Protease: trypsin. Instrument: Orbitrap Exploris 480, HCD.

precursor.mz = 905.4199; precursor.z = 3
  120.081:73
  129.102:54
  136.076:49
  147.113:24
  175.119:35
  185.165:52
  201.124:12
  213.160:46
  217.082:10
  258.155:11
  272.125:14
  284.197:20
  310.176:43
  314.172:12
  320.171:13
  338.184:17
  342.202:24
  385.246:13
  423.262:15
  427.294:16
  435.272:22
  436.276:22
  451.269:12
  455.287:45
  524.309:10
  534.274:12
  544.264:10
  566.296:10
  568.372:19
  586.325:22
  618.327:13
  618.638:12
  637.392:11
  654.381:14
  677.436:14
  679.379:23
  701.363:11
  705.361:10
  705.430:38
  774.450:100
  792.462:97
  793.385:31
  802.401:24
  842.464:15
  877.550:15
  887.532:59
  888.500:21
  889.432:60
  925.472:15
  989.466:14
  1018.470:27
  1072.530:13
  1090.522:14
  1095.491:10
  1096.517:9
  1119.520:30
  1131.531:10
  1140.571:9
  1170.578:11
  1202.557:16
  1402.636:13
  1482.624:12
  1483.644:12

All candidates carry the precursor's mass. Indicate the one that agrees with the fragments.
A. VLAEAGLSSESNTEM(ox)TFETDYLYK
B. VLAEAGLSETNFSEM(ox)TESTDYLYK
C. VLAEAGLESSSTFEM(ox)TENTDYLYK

The answer is B, VLAEAGLSETNFSEM(ox)TESTDYLYK.

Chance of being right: 99%
Assignments: y1+ at 147.113, y2+ at 310.176, y3+ at 423.262, y4+ at 586.325, y6+ at 802.401, y7+ at 889.432, y8+ at 1018.470, y9+ at 1119.520, y12+ at 1482.624, b2+ at 213.160, b3+ at 284.197, b7+ at 654.381, y1-H2O+ at 129.102, y10-CH4SO+ at 1202.557, a2+ at 185.165, internal AEA at 272.125, internal LAE at 314.172, immonium F at 120.081, immonium Y at 136.076